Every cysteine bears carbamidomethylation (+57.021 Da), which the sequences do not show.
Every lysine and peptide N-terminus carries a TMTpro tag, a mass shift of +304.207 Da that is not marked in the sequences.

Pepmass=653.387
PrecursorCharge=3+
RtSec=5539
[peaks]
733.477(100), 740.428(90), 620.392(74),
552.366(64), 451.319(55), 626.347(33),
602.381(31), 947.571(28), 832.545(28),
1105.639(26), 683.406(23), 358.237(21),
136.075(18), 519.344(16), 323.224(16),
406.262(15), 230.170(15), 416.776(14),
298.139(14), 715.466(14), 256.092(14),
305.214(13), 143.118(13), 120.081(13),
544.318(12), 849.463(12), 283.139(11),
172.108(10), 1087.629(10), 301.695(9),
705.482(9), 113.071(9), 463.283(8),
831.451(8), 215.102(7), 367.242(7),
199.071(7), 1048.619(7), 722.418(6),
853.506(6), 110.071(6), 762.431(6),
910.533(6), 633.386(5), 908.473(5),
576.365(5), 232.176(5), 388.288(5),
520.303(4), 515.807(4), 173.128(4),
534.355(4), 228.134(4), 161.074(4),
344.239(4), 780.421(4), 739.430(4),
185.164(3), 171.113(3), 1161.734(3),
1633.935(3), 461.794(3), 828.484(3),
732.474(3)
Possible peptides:
1. TLTIVDTGIGMTK [50%]
2. TLTLVDTGIGMTK [50%]
These differ only by I and L, which have the same mass.
Observed mass: 1957.139 Da
Annotated peaks (first sequence): 143.118 = int. GI-CO, 171.113 = int. GI, 215.102 = int. VD, 228.134 = int. GIG, 305.214 = intact tag, 406.262 = b(1), 451.319 = y(1), 519.344 = b(2), 534.355 = y(2)-H2O, 552.366 = y(2), 602.381 = b(3)-H2O, 620.392 = b(3), 683.406 = y(3), 705.482 = a(4), 715.466 = b(4)-H2O, 722.418 = y(4)-H2O, 733.477 = b(4), 740.428 = y(4), 832.545 = b(5), 853.506 = y(5), 910.533 = y(6), 947.571 = b(6), 1048.619 = b(7), 1087.629 = b(8)-H2O, 1105.639 = b(8)

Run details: The analysed material came from Homo sapiens. Enzyme: trypsin. The peptide ions were fragmented by HCD; the mass spectrometer was Orbitrap Exploris 480.